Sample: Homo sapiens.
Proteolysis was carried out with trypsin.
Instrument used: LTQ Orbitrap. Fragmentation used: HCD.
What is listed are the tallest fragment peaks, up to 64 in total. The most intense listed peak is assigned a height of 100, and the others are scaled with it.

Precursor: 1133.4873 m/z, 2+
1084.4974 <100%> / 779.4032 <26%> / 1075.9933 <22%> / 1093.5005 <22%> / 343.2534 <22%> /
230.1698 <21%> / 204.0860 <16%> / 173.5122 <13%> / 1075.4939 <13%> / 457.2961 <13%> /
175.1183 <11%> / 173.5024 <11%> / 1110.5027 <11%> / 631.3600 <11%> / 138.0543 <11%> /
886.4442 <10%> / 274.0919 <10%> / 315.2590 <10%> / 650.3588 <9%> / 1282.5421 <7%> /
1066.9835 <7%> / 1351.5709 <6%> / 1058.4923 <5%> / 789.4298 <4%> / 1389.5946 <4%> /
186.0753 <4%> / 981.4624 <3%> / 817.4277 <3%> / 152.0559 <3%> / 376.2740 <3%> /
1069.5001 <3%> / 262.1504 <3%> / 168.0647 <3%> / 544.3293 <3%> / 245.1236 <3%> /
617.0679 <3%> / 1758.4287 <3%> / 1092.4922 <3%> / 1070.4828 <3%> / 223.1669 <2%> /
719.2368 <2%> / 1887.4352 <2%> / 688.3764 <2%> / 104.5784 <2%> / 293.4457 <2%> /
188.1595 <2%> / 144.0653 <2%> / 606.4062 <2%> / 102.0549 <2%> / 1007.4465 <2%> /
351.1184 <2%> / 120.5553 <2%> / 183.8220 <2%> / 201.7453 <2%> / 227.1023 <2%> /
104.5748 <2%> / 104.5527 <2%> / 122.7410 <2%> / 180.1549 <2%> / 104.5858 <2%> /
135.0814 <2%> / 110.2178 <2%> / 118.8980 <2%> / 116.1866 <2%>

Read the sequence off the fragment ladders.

From precursor m/z 1133.4873 and charge 2+, the neutral mass comes to 2264.960 Da.

y fragments, read from the C-terminus, starting with one water and one proton (19.018):
y1 175.1183: +156.1005 = R
y2 262.1504: +87.0321 = S
y? 650.3588: +388.2084 = an unread stretch
y? 779.4032: +129.0444 = E
y? 981.4624: +202.0592 = a gap that could be A + M, or D + S
y? 1110.5027: +129.0403 = E
y? 1282.5421: +172.0394 = a gap that could be D + G
From the end of the y ladder to the whole peptide (MH+): 983.43 = an unread stretch

Here is the b series, read from the N-terminus and starting from a proton (1.007):
b1 343.2534: +342.2461 = L/I with the terminal +229.16
b2 457.2961: +114.0427 = N
b3 544.3293: +87.0332 = S
b4 631.3600: +87.0307 = S
b5 688.3764: +57.0164 = G
b6 817.4277: +129.0513 = E

Given the precursor mass, the b ion at 817.4277 and the y ion at 1282.5421 break bonds that are 167.00 apart: S(+79.97)

What the steps support is (tmt)-LNSSGES(ph){172.0394}E{202.0592}E{388.2084}SR; they leave the rest open. Read L as L or I.

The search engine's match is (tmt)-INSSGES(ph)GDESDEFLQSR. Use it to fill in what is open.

- GD: calculated 172.048, observed 172.0394
- SD: calculated 202.059, observed 202.0592
- FLQ: calculated 388.211, observed 388.2084
Total: 2264.964 Da calculated, 2264.960 Da from the precursor.

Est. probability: 0.99
What each peak is: {"p-H3PO4++": 1084.4974, "y6": 779.4032, "b1": 343.2534, "cleaved tag": 230.1698, "b2": 457.2961, "y1": 175.1183, "y9": 1110.5027, "b4": 631.3600, "b7-H3PO4": 886.4442, "a1": 315.2590, "y5": 650.3588, "y11": 1282.5421, "y12-H3PO4": 1351.5709, "b9-H3PO4": 1058.4923, "a6": 789.4298, "b12-H3PO4": 1389.5946, "y8": 981.4624, "b6": 817.4277, "y2": 262.1504, "b3": 544.3293, "y2-NH3": 245.1236, "y9-H2O": 1092.4922, "b5": 688.3764, "immonium E": 102.0549}